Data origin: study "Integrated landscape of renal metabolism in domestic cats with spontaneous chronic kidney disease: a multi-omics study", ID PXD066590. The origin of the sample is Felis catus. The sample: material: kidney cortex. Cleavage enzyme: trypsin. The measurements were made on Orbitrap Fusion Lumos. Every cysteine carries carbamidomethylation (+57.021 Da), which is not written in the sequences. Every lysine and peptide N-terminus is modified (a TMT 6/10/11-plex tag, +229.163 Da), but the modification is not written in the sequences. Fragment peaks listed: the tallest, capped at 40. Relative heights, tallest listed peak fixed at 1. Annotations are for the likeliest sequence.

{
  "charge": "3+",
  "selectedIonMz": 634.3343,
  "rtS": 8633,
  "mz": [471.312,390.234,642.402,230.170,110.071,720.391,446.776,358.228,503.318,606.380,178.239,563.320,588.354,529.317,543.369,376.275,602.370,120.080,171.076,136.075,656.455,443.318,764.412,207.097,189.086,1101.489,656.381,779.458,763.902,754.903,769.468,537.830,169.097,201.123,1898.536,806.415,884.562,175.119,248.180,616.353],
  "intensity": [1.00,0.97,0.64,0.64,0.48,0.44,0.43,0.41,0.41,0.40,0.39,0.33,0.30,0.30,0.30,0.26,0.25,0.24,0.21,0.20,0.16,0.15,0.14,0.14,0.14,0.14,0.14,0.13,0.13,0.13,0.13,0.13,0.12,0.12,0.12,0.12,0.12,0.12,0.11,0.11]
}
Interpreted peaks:
* 207.097 = y2
* 529.317 = b3
* 642.402 = b4
* 779.458 = b5
* 390.234 = b5++
* 446.776 = b6++
* 503.318 = b7++
* 720.391 = b11++
* 763.902 = b12++
* 189.086 = y2-H2O
* 537.830 = b8-H2O++
* 588.354 = b9-H2O++
* 754.903 = b12-H2O++
* 169.097 = internal-PA
* 201.123 = internal-LS
* 110.071 = imm(H)
* 230.170 = intact tag
Sequences that fit:
- AEVIHLLSTMDSPAST - confident, 99%
PTMs: only the fixed ones | Elemental formula: C79[13C]4H138N19[15N]O28S | Calculated monoisotopic mass: 1899.9815 Da | Cleavages seen: 8 of 15 | Residues whose order the peaks leave open: A1-V3, S8-D11, P13-A14, S15-T16